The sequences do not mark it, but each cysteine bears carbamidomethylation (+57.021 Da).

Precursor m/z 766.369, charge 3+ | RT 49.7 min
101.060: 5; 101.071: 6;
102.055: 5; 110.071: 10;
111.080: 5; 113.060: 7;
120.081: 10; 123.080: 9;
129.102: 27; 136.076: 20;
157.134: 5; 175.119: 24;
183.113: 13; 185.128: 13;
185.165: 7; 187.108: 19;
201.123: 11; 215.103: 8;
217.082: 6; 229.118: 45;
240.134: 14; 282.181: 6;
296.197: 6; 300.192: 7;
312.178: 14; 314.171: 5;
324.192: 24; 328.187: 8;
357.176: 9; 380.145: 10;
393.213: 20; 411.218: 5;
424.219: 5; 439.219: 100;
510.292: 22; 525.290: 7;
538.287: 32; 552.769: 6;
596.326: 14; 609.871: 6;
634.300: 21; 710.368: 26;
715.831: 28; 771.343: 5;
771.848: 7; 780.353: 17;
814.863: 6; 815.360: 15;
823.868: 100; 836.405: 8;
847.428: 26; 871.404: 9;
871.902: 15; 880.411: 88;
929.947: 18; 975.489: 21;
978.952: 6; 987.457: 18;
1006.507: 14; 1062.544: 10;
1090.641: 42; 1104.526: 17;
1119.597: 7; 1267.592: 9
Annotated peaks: 439.219 [b4] | 823.868 [y13^2+] | 880.411 [y14^2+] | 229.118 [internal LD] | 538.287 [b5] | 715.831 [y11^2+] | 710.368 [y6] | 847.428 [y7] | 175.119 [y1] | 324.192 [b3] | 510.292 [a5] | 975.489 [y8] | 634.300 [y10^2+] | 136.076 [Imm-Y] | 187.108 [internal DV-28] | 987.457 [y16^2+] | 929.947 [y15^2+] | 780.353 [y12^2+] | 1104.526 [y9] | 871.902 [y14-17^2+] | 815.360 [y13-17^2+] | 312.178 [y2] | 596.326 [y5] | 183.113 [a2] | 201.123 [internal LS] | 110.071 [Imm-H] | 380.145 [internal SEY] | 871.404 [y14-18^2+] | 1267.592 [y10] | 328.187 [internal VLD] | 215.103 [internal DV] | 300.192 [internal VLS] | 771.848 [y12-18^2+ isotope] | 525.290 [y4] | 217.082 [internal SE] | 296.197 [a3] | 814.863 [y13-18^2+] | 101.071 [Imm-Q] | 282.181 [internal VLS-18] | 552.769 [y9^2+] | 978.952 [y16-17^2+] | 424.219 [y7^2+] | 771.343 [y12-18^2+] | 102.055 [Imm-E]
Ranking:
* (pyro)-QVLDVLSEYYEQHNANVHR: 99%
Modified residues: cyclisation to pyroglutamate on the N-terminus
Theoretical neutral mass: 2296.0873 Da
Share of listed intensity explained: 79%
Bond coverage: 15 of 18
Organism: Streptomyces albidoflavus
Order not shown by the fragments: Q1-L3, N16-V17

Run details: Proteins were proteolysed with trypsin. Acquired on Orbitrap Exploris 480 with HCD.